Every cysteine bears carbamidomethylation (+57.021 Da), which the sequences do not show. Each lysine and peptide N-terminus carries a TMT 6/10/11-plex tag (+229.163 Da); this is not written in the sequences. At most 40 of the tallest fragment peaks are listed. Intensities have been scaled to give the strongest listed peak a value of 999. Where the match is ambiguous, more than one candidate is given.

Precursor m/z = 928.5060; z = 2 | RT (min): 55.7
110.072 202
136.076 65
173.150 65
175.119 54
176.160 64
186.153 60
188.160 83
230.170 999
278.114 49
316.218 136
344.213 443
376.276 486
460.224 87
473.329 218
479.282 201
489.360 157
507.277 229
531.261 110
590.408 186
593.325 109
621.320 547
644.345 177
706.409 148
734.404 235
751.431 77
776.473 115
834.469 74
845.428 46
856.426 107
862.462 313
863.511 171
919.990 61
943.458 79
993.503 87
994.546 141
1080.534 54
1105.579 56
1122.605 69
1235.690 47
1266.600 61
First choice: NYNLQMSGETLK (99%)
Precursor error: +3.2 ppm; Share of listed intensity explained: 81%; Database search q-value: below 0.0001; Taxon: Mus musculus; Observed mass: 1854.997 Da
Peak annotations:
110.072 202 unassigned
136.076 65 imm Y
173.150 65 unassigned
175.119 54 unassigned
176.160 64 unassigned
186.153 60 unassigned
188.160 83 unassigned
230.170 999 cleaved tag
278.114 49 internal YN
316.218 136 a1
344.213 443 b1
376.276 486 y1
460.224 87 internal LQMS
473.329 218 unassigned
479.282 201 a2
489.360 157 y2
507.277 229 b2
531.261 110 unassigned
590.408 186 y3
593.325 109 a3
621.320 547 b3
644.345 177 unassigned
706.409 148 a4
734.404 235 b4
751.431 77 unassigned
776.473 115 y5
834.469 74 a5
845.428 46 b5-17
856.426 107 unassigned
862.462 313 b5
863.511 171 y6
919.990 61 p-17(2+)
943.458 79 unassigned
993.503 87 b6
994.546 141 y7
1080.534 54 b7
1105.579 56 y8-17
1122.605 69 y8
1235.690 47 y9
1266.600 61 b9

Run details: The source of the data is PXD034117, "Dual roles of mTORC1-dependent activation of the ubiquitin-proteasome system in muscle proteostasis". organism=Mus musculus. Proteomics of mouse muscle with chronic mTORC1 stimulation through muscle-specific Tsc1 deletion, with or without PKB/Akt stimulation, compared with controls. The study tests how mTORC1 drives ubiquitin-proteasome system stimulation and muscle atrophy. Experimental condition: material: skeletal muscle. Enzymatic digestion was performed using trypsin. The spectra were recorded on Q Exactive HF.